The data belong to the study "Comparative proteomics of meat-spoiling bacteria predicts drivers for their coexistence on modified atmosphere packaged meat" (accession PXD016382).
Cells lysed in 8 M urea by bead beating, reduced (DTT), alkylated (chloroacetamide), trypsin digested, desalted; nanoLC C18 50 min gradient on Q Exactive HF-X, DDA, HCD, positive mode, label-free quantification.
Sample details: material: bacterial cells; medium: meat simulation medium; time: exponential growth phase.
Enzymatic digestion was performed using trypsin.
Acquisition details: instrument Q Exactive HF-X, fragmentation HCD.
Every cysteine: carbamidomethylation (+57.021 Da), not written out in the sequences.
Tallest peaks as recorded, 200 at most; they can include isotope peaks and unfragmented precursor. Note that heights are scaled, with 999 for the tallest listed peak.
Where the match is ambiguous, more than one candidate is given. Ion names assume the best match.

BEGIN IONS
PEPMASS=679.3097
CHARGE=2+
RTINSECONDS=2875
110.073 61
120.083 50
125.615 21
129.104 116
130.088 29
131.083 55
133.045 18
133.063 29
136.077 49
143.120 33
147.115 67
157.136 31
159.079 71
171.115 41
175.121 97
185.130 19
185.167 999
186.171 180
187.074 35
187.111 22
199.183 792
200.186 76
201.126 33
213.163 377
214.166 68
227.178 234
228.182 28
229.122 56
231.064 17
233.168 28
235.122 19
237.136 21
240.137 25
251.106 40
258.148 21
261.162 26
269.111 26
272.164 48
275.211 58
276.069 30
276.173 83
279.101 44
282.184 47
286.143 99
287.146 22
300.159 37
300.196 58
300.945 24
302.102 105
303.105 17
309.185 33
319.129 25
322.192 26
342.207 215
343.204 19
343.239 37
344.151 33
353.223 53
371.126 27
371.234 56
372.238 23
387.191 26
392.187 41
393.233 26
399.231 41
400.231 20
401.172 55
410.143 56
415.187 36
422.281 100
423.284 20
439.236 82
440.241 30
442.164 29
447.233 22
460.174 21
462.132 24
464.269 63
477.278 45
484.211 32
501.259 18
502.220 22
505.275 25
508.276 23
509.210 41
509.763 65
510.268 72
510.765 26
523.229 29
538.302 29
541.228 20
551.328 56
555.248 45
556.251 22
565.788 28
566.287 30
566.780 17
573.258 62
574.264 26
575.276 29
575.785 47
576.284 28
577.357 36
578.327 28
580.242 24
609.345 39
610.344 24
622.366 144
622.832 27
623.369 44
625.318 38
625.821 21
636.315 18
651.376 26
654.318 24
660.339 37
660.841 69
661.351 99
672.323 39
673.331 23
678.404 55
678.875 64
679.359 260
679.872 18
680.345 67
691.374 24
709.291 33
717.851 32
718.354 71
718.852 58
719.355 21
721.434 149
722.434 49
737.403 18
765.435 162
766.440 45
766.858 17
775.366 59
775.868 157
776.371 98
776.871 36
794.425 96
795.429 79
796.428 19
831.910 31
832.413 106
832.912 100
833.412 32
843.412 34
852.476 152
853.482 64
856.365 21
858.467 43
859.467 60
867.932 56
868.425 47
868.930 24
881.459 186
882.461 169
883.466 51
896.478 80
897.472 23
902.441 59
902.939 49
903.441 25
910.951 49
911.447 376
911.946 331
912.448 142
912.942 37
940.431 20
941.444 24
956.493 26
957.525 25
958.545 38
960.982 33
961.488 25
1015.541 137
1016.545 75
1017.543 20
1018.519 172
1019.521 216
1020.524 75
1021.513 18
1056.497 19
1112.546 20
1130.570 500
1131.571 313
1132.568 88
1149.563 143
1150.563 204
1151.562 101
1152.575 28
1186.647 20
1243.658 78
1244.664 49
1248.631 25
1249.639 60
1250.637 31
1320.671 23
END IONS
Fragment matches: 175.121: y1 +R | 322.192: y2 +F | 393.233: y3 +A | 464.269: y4 +A | 577.357: y5 +I | 765.435: y7 +ST | 896.478: y8 +M | 187.074: b2 +AD | 302.102: b3 +D | 462.132: b4 +C | 159.079: a2 | 120.083: immonium F | 133.045: immonium C(cam) | 303.105: b3 13C | 766.440: y7 13C
Peptide call: ADDCMSTIAAFR
Match confidence: 90%
Competing matches: n/a
Modified residues: only the fixed ones
Molecular formula: C55H88N16O20S2
Precursor error: +18.1 ppm
Bond coverage: 9 of 11
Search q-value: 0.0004
Observed mass: 1356.605 Da
Stretches of unproven order: A1-D2, S6-T7
Further peaks fit a co-eluting peptide: IIDYMVAEFKK (2+, m/z 678.88): 147.115: y1 | 227.178: b2 | 275.211: y2 | 342.207: b3 | 422.281: y3 | 505.275: b4 | 551.328: y4 | 622.366: y5 | 636.315: b5 | 721.434: y6 | 852.476: y7 | 1015.541: y8 | 1130.570: y9 | 1243.658: y10